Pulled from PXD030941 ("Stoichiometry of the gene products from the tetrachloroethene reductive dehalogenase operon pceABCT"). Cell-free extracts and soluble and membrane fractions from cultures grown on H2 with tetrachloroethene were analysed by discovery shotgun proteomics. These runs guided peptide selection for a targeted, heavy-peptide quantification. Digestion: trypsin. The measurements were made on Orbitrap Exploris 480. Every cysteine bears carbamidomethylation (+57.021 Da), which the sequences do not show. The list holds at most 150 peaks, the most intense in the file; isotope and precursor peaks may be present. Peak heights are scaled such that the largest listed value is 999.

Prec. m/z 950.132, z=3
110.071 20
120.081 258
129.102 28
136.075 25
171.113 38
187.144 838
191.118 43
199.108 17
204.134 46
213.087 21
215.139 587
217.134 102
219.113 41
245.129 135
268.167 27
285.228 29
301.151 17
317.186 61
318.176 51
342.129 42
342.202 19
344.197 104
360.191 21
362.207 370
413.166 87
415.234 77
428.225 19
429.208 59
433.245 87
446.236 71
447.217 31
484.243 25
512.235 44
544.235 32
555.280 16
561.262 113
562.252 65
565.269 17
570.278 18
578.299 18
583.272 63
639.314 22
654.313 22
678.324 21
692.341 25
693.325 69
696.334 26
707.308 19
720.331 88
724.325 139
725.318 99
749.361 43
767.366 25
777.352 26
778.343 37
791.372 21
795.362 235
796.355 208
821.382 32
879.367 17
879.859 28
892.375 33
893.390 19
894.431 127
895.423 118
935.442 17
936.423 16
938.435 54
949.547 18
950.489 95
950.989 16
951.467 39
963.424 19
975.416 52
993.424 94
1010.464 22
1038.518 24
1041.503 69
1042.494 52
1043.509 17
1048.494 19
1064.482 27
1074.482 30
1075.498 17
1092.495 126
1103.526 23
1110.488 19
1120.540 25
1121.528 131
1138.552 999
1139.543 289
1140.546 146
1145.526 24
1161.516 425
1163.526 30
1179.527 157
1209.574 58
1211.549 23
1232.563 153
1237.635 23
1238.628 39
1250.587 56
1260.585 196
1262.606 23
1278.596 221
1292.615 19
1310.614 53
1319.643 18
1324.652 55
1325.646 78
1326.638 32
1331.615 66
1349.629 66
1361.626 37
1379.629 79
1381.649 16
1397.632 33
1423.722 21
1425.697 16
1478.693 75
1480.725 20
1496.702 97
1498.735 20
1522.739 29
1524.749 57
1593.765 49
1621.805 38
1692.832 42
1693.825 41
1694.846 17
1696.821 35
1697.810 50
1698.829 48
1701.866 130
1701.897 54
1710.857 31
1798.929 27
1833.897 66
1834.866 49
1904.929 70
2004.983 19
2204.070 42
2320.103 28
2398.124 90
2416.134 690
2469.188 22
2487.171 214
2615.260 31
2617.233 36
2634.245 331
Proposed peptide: TLFAPDEAVAHGDTVSVPFVAYDQNGK (very high)
Modifications: none | Chemical formula: C128H190N32O42 | Intensity explained: 58% | Backbone bonds with an ion: 17 of 26 | Termini: one end was not made by the enzyme | Residues the ladder does not order: T1-L2, P5-D6, E7-V9, A10-H11, G12-T14, S16-V17, G26-K27
Peak identities:
204.134	y2+
318.176	y3+
446.236	y4+
561.262	y5+
724.325	y6+
795.362	y7+
894.431	y8+
1041.503	y9+
1138.552	y10+
1324.652	y12+
1423.722	y13+
1696.821	y16+
1904.929	y18+
2204.070	y21+
2416.134	y23+
2487.171	y24+
2634.245	y25+
215.139	b2+
362.207	b3+
433.245	b4+
129.102	y1-H2O+
301.151	y3-NH3+
428.225	y4-H2O+
429.208	y4-NH3+
544.235	y5-NH3+
777.352	y7-H2O+
778.343	y7-NH3+
1120.540	y10-H2O+
1121.528	y10-NH3+
654.313	y12-NH3++
2398.124	y23-H2O+
2469.188	y24-H2O+
2617.233	y25-NH3+
344.197	b3-H2O+
415.234	b4-H2O+
1593.765	b16-H2O+
1692.832	b17-H2O+
187.144	a2+
171.113	internal AV
191.118	internal FA-CO
213.087	internal PD
217.134	internal PF-CO
219.113	internal FA
245.129	internal PF
342.129	internal PDE
413.166	internal APDE
512.235	internal PDEAV
578.299	internal PFVAY
583.272	internal PDEAVA
693.325	internal PFVAYD
110.071	immonium H
120.081	immonium F
136.075	immonium Y
1325.646	y12+ 13C
1326.638	y12+ 13C2
1693.825	b17-H2O+ 13C